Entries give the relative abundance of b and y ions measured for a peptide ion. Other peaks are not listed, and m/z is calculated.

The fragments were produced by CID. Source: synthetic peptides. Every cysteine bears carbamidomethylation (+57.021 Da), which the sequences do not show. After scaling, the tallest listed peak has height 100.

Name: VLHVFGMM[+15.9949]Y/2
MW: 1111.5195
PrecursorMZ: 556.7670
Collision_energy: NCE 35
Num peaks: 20
182.081 14 y1
213.160 2 b2
225.147 4 b4(2+)
327.192 11 b6(2+)
329.117 24 y2
350.219 8 b3
392.712 4 b7(2+)
449.287 16 b4
450.691 3 y7(2+)
460.157 5 y3
466.230 100 b8(2+)
507.233 4 y8(2+)
517.179 13 y4
596.355 17 b5
653.377 3 b6
664.247 14 y5
763.315 5 y6
784.417 38 b7
900.374 5 y7
931.453 48 b8

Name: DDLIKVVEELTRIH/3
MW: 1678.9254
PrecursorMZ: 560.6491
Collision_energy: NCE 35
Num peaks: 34
213.135 2 y3(2+)
231.061 16 b2
263.658 5 y4(2+)
269.161 7 y2
320.200 16 y5(2+)
342.700 2 b6(2+)
344.145 22 b3
384.722 15 y6(2+)
392.234 2 b7(2+)
425.262 26 y3
449.243 7 y7(2+)
457.229 18 b4
498.777 9 y8(2+)
521.277 9 b9(2+)
526.310 100 y4
577.819 2 b10(2+)
585.324 14 b5
612.359 92 y10(2+)
628.343 5 b11(2+)
639.394 45 y5
668.901 40 y11(2+)
684.393 17 b6
706.393 59 b12(2+)
725.443 49 y12(2+)
762.935 70 b13(2+)
768.436 25 y6
782.956 5 y13(2+)
783.461 18 b7
897.479 12 y7
912.504 17 b8
996.547 6 y8
1041.546 21 b9
1095.616 3 y9
1154.630 1 b10

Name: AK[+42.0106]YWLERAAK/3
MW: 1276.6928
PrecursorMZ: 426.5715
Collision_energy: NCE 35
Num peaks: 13
242.150 12 b2
287.669 1 y5(2+)
344.211 3 y6(2+)
405.213 3 b3
417.213 2 b6(2+)
437.251 9 y7(2+)
495.264 1 b7(2+)
518.782 100 y8(2+)
530.782 2 b8(2+)
566.301 1 b9(2+)
574.331 2 y5
603.835 13 y9(2+)
687.415 3 y6

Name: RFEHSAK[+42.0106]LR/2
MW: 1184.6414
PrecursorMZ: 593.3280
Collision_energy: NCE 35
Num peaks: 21
175.119 3 y1
288.203 2 y2
304.177 5 b2
364.677 4 b6(2+)
377.222 2 y6(2+)
433.219 11 b3
441.743 4 y7(2+)
449.730 17 b7(2+)
458.309 2 y3
506.272 5 b8(2+)
515.277 4 y8(2+)
529.346 100 y4
570.278 11 b4
616.378 7 y5
657.310 2 b5
728.347 4 b6
753.437 22 y6
882.479 7 y7
898.453 8 b7
1011.537 13 b8
1029.548 11 y8

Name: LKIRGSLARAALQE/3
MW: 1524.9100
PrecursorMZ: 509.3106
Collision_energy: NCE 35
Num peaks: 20
148.060 3 y1
242.186 3 b2
276.119 3 y2
328.216 1 b6(2+)
379.711 3 y7(2+)
384.758 2 b7(2+)
389.203 3 y3
436.253 3 y8(2+)
460.240 100 y4
479.769 1 y9(2+)
498.327 27 b9(2+)
533.846 4 b10(2+)
568.393 2 b5
569.364 18 b11(2+)
625.906 58 b12(2+)
655.425 1 b6
687.378 2 y6
689.936 66 b13(2+)
758.416 4 y7
871.500 2 y8

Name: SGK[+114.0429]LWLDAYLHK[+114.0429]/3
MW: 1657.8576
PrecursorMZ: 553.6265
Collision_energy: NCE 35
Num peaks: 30
199.611 2 y2(2+)
256.153 3 y3(2+)
261.156 21 y1
337.685 12 y4(2+)
343.685 11 b5(2+)
373.203 25 y5(2+)
387.199 63 b3
398.215 36 y2
400.227 38 b6(2+)
430.717 57 y6(2+)
457.740 23 b7(2+)
487.259 59 y7(2+)
493.259 17 b8(2+)
500.283 48 b4
511.299 70 y3
574.790 7 b9(2+)
580.298 42 y8(2+)
631.332 11 b10(2+)
636.840 99 y9(2+)
674.362 100 y4
686.362 74 b5
699.862 17 b11(2+)
745.399 58 y5
757.909 32 y10(2+)
786.420 9 y11(2+)
799.446 34 b6
860.426 81 y6
914.473 16 b7
973.510 12 y7
985.510 11 b8

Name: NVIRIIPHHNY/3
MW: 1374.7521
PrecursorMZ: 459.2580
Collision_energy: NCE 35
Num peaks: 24
182.081 3 y1
214.119 13 b2
242.156 6 b4(2+)
285.625 2 y4(2+)
296.124 5 y2
298.698 15 b5(2+)
327.203 2 b3
334.151 35 y5(2+)
355.240 15 b6(2+)
390.693 2 y6(2+)
403.766 1 b7(2+)
433.183 10 y3
472.295 2 b8(2+)
483.304 8 b4
525.286 5 y8(2+)
540.825 9 b9(2+)
570.242 5 y4
581.828 97 y9(2+)
596.388 50 b5
597.846 25 b10(2+)
631.362 11 y10(2+)
667.295 100 y5
709.472 15 b6
943.584 2 b8

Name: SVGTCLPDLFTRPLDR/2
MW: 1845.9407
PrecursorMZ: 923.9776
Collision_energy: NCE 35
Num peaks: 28
500.283 42 y4
505.208 4 b5
509.296 51 y8(2+)
566.809 3 y9(2+)
615.336 19 y10(2+)
618.292 12 b6
656.384 3 y5
671.878 9 y11(2+)
715.344 3 b7
722.866 6 b13(2+)
751.893 6 y12(2+)
757.432 4 y6
779.408 3 b14(2+)
802.417 10 y13(2+)
830.371 37 b8
836.922 3 b15(2+)
880.462 19 y15(2+)
904.500 12 y7
943.455 3 b9
1017.584 49 y8
1090.524 3 b10
1132.611 3 y9
1191.571 3 b11
1229.664 9 y10
1342.748 4 y11
1347.673 28 b12
1557.809 3 b14
1672.836 100 b15

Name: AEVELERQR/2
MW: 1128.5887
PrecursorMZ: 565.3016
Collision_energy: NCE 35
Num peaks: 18
175.119 5 y1
201.087 11 b2
300.155 4 b3
303.178 11 y2
351.206 22 y5(2+)
415.728 2 y6(2+)
429.198 6 b4
459.279 25 y3
465.262 100 y7(2+)
529.783 1 y8(2+)
542.282 4 b5
588.321 2 y4
671.325 4 b6
701.405 2 y5
827.426 8 b7
830.448 3 y6
929.516 2 y7
955.484 11 b8

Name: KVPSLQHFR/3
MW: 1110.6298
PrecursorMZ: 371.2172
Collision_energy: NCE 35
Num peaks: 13
175.119 1 y1
228.171 2 b2
230.127 2 y3(2+)
322.187 3 y2
350.698 3 y5(2+)
394.214 3 y6(2+)
395.732 1 b7(2+)
442.741 100 y7(2+)
459.246 7 y3
492.275 13 y8(2+)
525.340 2 b5
587.305 2 y4
700.389 1 y5

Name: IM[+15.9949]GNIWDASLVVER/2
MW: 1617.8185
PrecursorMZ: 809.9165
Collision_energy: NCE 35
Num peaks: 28
261.127 5 b2
304.162 10 y2
318.148 2 b3
387.229 3 y7(2+)
403.230 32 y3
432.191 16 b4
502.298 25 y4
537.783 3 y9(2+)
545.275 24 b5
615.382 15 y5
651.346 3 y11(2+)
679.857 3 y12(2+)
702.414 24 y6
731.354 11 b6
753.375 13 y13(2+)
773.452 23 y7
846.381 11 b7
888.479 50 y8
917.419 6 b8
1004.451 4 b9
1074.558 100 y9
1117.535 8 b10
1187.642 13 y10
1216.603 15 b11
1301.685 3 y11
1315.672 8 b12
1358.706 33 y12
1444.714 4 b13

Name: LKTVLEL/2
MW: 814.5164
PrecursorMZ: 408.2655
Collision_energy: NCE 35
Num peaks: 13
132.102 28 y1
242.186 27 b2
261.145 16 y2
278.197 1 b5(2+)
343.234 26 b3
351.723 3 y6(2+)
374.229 26 y3
442.302 24 b4
473.297 2 y4
555.386 44 b5
574.345 35 y5
684.429 100 b6
702.440 9 y6

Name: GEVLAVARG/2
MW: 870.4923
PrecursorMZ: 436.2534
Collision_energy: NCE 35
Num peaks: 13
187.071 6 b2
232.140 7 y2
286.140 14 b3
303.178 17 y3
343.221 8 y7(2+)
399.224 100 b4
402.246 24 y4
470.261 19 b5
473.283 32 y5
569.329 15 b6
586.367 21 y6
640.366 8 b7
685.436 8 y7